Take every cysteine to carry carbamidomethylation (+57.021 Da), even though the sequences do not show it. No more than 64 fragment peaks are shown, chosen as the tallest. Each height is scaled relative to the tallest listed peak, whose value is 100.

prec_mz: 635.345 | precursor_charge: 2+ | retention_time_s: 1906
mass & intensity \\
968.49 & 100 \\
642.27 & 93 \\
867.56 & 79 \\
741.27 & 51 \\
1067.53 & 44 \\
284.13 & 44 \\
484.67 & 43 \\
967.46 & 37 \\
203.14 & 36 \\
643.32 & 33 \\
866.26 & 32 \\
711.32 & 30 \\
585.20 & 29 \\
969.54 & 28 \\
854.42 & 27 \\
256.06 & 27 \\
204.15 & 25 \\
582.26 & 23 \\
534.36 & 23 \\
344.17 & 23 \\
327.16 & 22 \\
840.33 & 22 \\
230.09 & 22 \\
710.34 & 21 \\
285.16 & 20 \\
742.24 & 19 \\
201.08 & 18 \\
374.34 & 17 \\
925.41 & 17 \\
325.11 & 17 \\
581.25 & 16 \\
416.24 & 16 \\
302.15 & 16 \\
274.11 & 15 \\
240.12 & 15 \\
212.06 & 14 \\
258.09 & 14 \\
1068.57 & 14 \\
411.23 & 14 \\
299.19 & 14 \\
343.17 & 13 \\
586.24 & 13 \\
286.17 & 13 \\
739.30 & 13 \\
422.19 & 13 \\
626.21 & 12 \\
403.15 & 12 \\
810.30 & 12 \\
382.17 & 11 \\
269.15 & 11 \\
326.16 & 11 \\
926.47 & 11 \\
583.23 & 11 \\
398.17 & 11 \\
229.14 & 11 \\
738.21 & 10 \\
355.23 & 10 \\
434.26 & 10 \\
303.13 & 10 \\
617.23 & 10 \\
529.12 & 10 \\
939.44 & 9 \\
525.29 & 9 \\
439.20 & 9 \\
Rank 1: GESAALVGPNGIGK - 0.99
Mods: none
Molecular formula: C54H92N16O19
Explained intensity: 30%
Protein match: Putative ATP-binding protein YdiF (ydiF, O05519)
Position in protein: 353-366
Order taken from the database: G1-S3, P9-N10, G11-K14
Ion assignments: 256.06 -> b3-H2O, 274.11 -> b3, 299.19 -> y3-H2O, 327.16 -> b4-H2O, 374.34 -> y4, 398.17 -> b5-H2O, 416.24 -> b5, 529.12 -> b6, 585.20 -> y6, 586.24 -> y6 iso1, 626.21 -> p-H2O++, 642.27 -> y7, 643.32 -> y7 iso1, 741.27 -> y8, 742.24 -> y8 iso1, 854.42 -> y9, 925.41 -> y10, 926.47 -> y10 iso1

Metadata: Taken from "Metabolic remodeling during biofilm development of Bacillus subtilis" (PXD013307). The origin of the sample is Bacillus subtilis subsp. subtilis NCIB 3610 = ATCC 6051 = DSM 10. Experimental condition: strain: NCIB 3610; material: pellicle biofilm cells; time: 32 h. enzyme=trypsin. The technique used to fragment the peptides was HCD. MS2 resolution: low (0.5 m/z tolerance).